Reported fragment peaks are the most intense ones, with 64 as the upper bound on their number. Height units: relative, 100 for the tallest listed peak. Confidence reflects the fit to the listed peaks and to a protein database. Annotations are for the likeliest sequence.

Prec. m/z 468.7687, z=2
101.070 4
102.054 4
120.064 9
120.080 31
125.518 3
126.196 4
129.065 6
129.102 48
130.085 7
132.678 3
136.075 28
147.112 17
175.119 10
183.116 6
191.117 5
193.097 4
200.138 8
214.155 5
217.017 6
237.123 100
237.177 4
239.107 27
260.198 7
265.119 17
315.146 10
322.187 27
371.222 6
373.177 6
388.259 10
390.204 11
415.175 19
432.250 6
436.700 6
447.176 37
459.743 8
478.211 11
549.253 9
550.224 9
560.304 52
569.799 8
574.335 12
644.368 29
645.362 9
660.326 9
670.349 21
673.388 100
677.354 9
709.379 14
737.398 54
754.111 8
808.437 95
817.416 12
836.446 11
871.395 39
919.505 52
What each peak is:
- imm(Q), 101.070
- y1-H2O, 129.102
- y1-NH3, 130.085
- imm(Y), 136.075
- y1, 147.112
- b2-NH3, 183.116
- b2, 200.138
- y2, 260.198
- y3, 388.259
- internal-YWQ, 478.211
- y4, 574.335
- y5, 737.398
- y6, 808.437
Peptide call: KAYWQIK, firm, 99%
Calculated monoisotopic mass: 935.5229 Da
Mass error: -0.0 ppm
Bonds covered: 6 of 6
Neutral mass: 935.523 Da
Stretches of unproven order: none

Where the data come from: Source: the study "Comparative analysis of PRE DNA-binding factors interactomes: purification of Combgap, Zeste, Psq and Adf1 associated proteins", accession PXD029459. Origin (species): Drosophila melanogaster. Sample details: strain: S2 cells; material: nuclear extract; extract: immunoprecipitation eluate. Digestion enzyme: trypsin. These spectra were measured on Orbitrap Fusion Lumos.